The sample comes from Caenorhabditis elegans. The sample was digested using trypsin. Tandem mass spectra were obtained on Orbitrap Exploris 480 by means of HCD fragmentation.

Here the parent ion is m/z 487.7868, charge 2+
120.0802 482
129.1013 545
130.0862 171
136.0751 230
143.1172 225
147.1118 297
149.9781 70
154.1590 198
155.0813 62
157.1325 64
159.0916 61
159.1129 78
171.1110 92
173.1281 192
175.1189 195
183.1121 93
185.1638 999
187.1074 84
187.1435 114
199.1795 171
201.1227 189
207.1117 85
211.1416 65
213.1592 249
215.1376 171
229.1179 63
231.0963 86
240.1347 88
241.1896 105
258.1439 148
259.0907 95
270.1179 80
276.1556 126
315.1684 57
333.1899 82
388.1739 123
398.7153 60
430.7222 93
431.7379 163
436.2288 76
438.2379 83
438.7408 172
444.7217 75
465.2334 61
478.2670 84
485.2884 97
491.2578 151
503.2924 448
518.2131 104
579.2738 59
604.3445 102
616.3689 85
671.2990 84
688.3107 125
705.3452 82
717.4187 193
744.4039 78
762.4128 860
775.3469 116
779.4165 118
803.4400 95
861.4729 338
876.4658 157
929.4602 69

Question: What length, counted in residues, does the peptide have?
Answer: Length: 9 residues.

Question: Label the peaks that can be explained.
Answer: 147.1118 y1 | 333.1899 y2 | 491.2578 y4 | 604.3445 y5 | 762.4128 y7 | 861.4729 y8 | 213.1592 b2 | 129.1013 y1-H2O | 130.0862 y1-NH3 | 744.4039 y7-H2O | 185.1638 a2 | 240.1347 int. VGT-H2O | 258.1439 int. VGT | 159.0916 imm W

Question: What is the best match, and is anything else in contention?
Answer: IVGTIGTWK
Confidence: high

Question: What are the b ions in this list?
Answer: b2.

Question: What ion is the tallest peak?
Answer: The ion observed at m/z 185.1638 is a2. It represents the first 2 residues (IV), charge 1+, minus CO.